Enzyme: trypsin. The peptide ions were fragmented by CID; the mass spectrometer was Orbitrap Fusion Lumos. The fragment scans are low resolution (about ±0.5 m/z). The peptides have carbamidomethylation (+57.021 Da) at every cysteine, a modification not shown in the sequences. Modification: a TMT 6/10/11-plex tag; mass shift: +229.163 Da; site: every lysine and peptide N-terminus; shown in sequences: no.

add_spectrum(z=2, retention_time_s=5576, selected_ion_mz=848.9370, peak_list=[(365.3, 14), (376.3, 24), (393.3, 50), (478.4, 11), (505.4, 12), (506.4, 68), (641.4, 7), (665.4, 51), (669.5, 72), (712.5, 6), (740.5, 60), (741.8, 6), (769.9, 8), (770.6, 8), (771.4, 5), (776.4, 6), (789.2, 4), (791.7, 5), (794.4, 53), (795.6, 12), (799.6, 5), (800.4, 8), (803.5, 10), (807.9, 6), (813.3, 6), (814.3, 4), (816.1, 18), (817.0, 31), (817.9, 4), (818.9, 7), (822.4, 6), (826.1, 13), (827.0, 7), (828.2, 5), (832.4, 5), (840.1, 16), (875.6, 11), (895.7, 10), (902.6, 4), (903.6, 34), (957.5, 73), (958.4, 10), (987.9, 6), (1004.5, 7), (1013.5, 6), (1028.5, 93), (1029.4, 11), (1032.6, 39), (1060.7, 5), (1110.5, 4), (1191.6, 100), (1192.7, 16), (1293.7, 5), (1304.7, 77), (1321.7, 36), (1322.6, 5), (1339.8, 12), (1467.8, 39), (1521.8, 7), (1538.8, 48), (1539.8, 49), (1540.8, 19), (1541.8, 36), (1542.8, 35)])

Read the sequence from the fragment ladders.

With a charge of 2+, the precursor at m/z 848.9370 amounts to 1695.859 Da as a neutral molecule.

y ions: C-terminus first, starting mass water plus a proton (19.018):
y1 376.3: +357.3 = K(+229.16)
y2 505.4: +129.1 = E
y3 665.4: +160.0 = C(+57.02)
y4 794.4: +129.0 = E
y5 957.5: +163.1 = Y
y6 1028.5: +71.0 = A
y7 1191.6: +163.1 = Y
y8 1304.7: +113.1 = L/I
From: last y ion; to: whole peptide (MH+); difference: 392.2 = Y with the terminal +229.16

Starting from a proton (1.007), the b series reads from the N-terminus:
b1 393.3: +392.3 = Y with the terminal +229.16
b2 506.4: +113.1 = L/I
b3 669.5: +163.1 = Y
b4 740.5: +71.0 = A
b5 903.6: +163.1 = Y
b6 1032.6: +129.0 = E
b7 1192.7: +160.1 = C(+57.02)
b8 1321.7: +129.0 = E
MH+ less water exceeds the last b ion by 357.2, corresponding to K(+229.16)

Peptide matched to the spectrum: YLYAYECEK, computed mass 1695.858 Da. These steps cannot tell L from I.

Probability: 0.99
Ion assignments:
ion	m/z
y7	1191.6
y6	1028.5
y8	1304.7
y5	957.5
b3	669.5
b2	506.4
b4	740.5
y4	794.4
y3	665.4
b1	393.3
b6	1032.6
b8	1321.7
b5	903.6
y1	376.3
parent-H2O 2+	840.1
b7	1192.7
a1	365.3
y2	505.4
y4 isotope	795.6
a2	478.4
a5	875.6
y6 isotope	1029.4
y5 isotope	958.4
a3	641.4
a6	1004.5
a4	712.5
y4-H2O	776.4
b8 isotope	1322.6
a8	1293.7